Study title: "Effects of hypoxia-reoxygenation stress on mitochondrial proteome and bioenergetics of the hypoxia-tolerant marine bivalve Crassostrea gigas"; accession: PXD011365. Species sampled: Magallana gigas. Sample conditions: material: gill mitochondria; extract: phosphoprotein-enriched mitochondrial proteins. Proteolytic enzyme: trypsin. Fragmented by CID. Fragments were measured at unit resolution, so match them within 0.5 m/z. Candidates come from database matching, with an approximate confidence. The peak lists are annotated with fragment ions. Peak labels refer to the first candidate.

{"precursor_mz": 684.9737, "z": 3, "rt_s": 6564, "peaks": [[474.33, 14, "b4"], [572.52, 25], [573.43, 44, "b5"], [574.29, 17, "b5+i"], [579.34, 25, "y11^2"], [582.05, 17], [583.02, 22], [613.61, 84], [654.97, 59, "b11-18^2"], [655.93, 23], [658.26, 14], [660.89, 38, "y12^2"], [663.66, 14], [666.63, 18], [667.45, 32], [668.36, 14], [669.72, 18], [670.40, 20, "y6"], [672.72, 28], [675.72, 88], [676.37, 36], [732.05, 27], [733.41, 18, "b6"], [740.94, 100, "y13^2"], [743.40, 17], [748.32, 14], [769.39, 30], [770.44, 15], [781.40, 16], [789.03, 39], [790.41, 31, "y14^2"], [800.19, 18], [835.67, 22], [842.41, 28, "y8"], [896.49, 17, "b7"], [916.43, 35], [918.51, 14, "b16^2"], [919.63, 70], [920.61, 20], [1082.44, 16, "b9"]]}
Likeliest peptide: VINFVC[+57.0215]YGEEN[+0.9840]GYSAMAK, 0.85; anything else, 0.15
Modified residues: carbamidomethylation on C6 and deamidation on N11
Molecular formula: C90H133N21O30S2
Calculated mass: 2051.8969 Da
Explained intensity: 37%
Bonds covered: 8 of 17
Observed mass: 2051.899 Da
Order not shown by the fragments: V1-F4, G8-E9, N11-G12, Y13-M16, A17-K18